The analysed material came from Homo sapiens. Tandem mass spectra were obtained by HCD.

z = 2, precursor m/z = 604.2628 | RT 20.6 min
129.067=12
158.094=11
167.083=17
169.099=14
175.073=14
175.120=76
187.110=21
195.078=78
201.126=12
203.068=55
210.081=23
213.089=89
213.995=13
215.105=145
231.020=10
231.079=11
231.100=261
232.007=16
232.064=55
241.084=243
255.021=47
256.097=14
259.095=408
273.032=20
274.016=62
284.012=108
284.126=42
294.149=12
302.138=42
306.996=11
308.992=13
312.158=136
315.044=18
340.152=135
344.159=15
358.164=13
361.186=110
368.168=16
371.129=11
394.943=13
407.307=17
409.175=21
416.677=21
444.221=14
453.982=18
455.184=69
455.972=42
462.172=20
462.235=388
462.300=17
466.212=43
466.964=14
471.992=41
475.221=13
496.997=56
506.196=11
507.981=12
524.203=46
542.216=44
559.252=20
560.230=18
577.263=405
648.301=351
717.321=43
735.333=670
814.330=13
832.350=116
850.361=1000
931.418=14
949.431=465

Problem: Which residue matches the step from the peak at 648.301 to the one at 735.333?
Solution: Observed 87.032, residue mass 87.032, matched to serine (S).

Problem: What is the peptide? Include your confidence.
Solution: EEVDSADTGER
How sure: 99%

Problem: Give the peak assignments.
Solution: y1-NH3 = 158.094; int DS-CO = 175.073; y1 = 175.120; int VD-CO = 187.110; int DS = 203.068; int VD = 215.105; a2 = 231.100; b2-H2O = 241.084; b2 = 259.095; int VDS-H2O = 284.126; int VDS = 302.138; b3-H2O = 340.152; y3-NH3 = 344.159; b3 = 358.164; y3 = 361.186; y7++ = 368.168; y8-H2O++ = 416.677; y4-H2O = 444.221; b4-H2O = 455.184; y4 = 462.235; y9-H2O++ = 466.212; y9++ = 475.221; b5-H2O = 542.216; y5-H2O = 559.252; b5 = 560.230; y5 = 577.263; y6 = 648.301; y7-H2O = 717.321; y7 = 735.333; y8-H2O = 832.350; y8 = 850.361; y9-H2O = 931.418; y9 = 949.431

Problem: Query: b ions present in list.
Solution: b2, b3 and b5.

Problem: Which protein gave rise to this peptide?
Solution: 1-acylglycerol-3-phosphate O-acyltransferase ABHD5 (ABHD5, Q8WTS1), residues 6 to 16.

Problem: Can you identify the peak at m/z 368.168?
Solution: m/z: 368.168 | Ion: y7++ | Description: the last 7 residues (SADTGER), charge 2+